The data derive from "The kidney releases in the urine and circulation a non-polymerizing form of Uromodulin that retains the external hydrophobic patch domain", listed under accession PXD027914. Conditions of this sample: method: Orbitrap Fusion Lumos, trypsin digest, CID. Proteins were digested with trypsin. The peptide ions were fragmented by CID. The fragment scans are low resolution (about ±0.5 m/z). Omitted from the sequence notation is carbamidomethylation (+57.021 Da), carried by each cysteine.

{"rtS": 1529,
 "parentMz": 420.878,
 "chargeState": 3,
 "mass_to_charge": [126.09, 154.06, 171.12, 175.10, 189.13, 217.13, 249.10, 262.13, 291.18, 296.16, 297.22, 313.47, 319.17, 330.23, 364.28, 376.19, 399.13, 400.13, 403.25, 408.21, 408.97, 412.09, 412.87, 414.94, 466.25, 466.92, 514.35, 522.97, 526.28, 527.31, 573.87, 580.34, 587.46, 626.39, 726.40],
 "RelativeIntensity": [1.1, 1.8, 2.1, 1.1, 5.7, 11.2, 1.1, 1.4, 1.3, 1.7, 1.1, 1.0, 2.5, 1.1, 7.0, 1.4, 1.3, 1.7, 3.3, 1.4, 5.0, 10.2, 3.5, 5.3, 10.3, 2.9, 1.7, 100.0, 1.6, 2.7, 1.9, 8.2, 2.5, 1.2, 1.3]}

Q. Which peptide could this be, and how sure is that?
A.
1. SELDRELQDR (99%)

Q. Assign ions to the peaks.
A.
522.97  y8^2
217.13  b2
466.25  y7^2
189.13  a2
414.94  prec-H2O^3
408.97  y6^2
587.46  y9^2

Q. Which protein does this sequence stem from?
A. Protocadherin Fat 4 (FAT4, Q6V0I7), residues 1056 to 1065.

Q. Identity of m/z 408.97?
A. The ion at m/z 408.97 is y6^2, corresponding to the last 6 residues (RELQDR), charge 2+.

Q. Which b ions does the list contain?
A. b2.

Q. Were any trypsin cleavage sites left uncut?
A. Yes, 1; the enzyme did not cut after R5.